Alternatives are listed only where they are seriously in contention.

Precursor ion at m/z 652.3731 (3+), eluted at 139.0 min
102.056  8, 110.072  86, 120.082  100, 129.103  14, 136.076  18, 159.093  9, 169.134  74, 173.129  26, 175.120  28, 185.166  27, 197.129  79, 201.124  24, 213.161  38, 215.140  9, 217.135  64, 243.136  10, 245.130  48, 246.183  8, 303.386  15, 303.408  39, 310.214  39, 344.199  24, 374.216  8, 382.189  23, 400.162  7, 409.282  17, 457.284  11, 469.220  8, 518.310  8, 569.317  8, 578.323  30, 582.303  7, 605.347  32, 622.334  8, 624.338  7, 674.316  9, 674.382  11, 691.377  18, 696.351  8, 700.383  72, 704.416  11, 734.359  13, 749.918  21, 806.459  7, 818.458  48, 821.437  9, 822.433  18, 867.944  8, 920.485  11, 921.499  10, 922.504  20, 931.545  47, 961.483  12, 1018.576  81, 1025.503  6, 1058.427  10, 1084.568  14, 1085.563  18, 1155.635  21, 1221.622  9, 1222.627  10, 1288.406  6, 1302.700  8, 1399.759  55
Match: FPVIVPFHSLNVSMLVR [99%]
Modified residues: none; Formula: C93H147N23O21S; Calculated monoisotopic mass: 1954.0863 Da; Precursor mass error: +5.7 ppm; Share of listed intensity explained: 77%; Backbone bonds with an ion: 13 of 16; Protein match: Caseinolytic protease chaperone subunit, isoform C (ClpX, A0A0B4LID7); Residues: 535-551
Annotated peaks:
* 110.072 = imm. H
* 120.082 = imm. F
* 169.134 = internal PV-CO
* 173.129 = internal SL-CO
* 175.120 = y1
* 185.166 = internal VI-CO
* 197.129 = internal PV
* 201.124 = internal SL
* 213.161 = internal VI
* 217.135 = a2
* 245.130 = b2
* 310.214 = internal PVI
* 344.199 = b3
* 382.189 = internal PFH
* 409.282 = internal PVIV
* 457.284 = b4
* 469.220 = internal PFHS
* 518.310 = y4
* 569.317 = y10-H2O++
* 578.323 = y10++
* 582.303 = internal PFHSL
* 605.347 = y5
* 691.377 = y12-H2O++
* 696.351 = internal PFHSLN
* 700.383 = y12++
* 704.416 = y6
* 749.918 = y13++
* 806.459 = y14++
* 818.458 = y7
* 931.545 = y8
* 1018.576 = y9
* 1155.635 = y10
* 1302.700 = y11
* 1399.759 = y12

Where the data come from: The sample comes from Drosophila melanogaster. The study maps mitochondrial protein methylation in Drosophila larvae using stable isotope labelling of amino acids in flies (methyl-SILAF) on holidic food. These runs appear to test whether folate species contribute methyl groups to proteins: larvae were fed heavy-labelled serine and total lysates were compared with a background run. Digest: trypsin. MS2 fragmentation method: HCD.